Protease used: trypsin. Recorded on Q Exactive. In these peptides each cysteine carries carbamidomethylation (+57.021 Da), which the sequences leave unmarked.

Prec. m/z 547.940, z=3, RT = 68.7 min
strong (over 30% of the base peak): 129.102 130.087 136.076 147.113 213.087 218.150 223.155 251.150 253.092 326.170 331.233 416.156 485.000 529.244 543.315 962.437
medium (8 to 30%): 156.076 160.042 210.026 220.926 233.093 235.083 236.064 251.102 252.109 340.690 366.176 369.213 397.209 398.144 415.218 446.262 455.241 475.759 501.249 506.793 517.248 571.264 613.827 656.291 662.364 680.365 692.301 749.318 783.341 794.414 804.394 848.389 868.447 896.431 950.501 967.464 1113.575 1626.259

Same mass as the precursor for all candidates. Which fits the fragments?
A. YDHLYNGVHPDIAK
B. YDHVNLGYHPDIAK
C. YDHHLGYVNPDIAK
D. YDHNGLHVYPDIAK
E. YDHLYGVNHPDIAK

E fits best. Count the b and y ions that match: 16 for A, 11 for B, 8 for C, 8 for D and 19 for E.

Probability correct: 99%
Annotated peaks: 129.102 y1-18; 130.087 y1-17; 136.076 imm. Y; 147.113 y1; 213.087 PD internal; 218.150 y2; 223.155 HL-28 internal; 251.102 a2; 251.150 HL internal; 252.109 NH internal; 253.092 DH internal; 326.170 PDI internal; 331.233 y3; 340.690 y6^2; 366.176 DHL internal; 397.209 PDIA internal; 398.144 b3-18; 416.156 b3; 446.262 y4; 455.241 y12^3; 475.759 y9^2; 529.244 b4; 543.315 y5; 613.827 y11^2; 656.291 b11^2; 662.364 y6-18; 680.365 y6; 692.301 b5; 749.318 b6; 794.414 y7; 848.389 b7; 950.501 y9; 962.437 b8; 1113.575 y10